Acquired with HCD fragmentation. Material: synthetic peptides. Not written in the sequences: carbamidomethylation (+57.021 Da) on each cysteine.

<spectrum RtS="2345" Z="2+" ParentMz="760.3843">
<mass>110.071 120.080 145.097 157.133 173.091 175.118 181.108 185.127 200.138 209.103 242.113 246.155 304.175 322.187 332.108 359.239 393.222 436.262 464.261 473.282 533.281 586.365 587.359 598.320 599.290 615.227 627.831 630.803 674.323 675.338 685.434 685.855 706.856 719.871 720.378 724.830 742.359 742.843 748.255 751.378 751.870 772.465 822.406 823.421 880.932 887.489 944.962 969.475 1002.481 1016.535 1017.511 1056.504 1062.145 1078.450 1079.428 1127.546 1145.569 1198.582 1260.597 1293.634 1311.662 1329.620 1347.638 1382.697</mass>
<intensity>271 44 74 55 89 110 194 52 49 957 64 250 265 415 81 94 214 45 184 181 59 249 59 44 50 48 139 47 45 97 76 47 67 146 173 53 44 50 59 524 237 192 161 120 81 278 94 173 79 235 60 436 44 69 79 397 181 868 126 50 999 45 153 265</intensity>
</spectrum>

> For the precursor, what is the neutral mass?
Multiplying (m/z − 1.00728) by 2 gives a neutral mass of 1518.754 Da.

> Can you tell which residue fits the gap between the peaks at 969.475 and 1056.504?
Taking the difference yields 87.029, in agreement with serine (S), residue mass 87.032.

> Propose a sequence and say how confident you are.
HAIAASFFTAQEAR [99%]

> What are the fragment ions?
110.07  imm H
120.08  imm F
145.10  TA-28 internal
157.13  AI-28 internal
173.09  TA internal
175.12  y1
181.11  a2
185.13  AI internal
209.10  b2
246.16  y2
304.18  b3-18
322.19  b3
393.22  b4
436.26  a5
464.26  b5
533.28  b6-18
675.34  y6
751.38  precursor-18^2+
751.87  precursor-17^2+
822.41  y7
969.48  y8
1017.51  b10
1056.50  y9
1127.55  y10
1145.57  b11
1198.58  y11
1311.66  y12
1382.70  y13

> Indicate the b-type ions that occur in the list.
b2, b3, b4, b5, b10 and b11.

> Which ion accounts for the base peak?
The ion y12 gives the peak at m/z 1311.662; it corresponds to the last 12 residues (IAASFFTAQEAR), charge 1+.

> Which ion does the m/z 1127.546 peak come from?
The ion y10 gives the peak at m/z 1127.546; it corresponds to the last 10 residues (ASFFTAQEAR), charge 1+.

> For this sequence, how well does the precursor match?
theoretical_mz=760.3862; error=-2.6 ppm.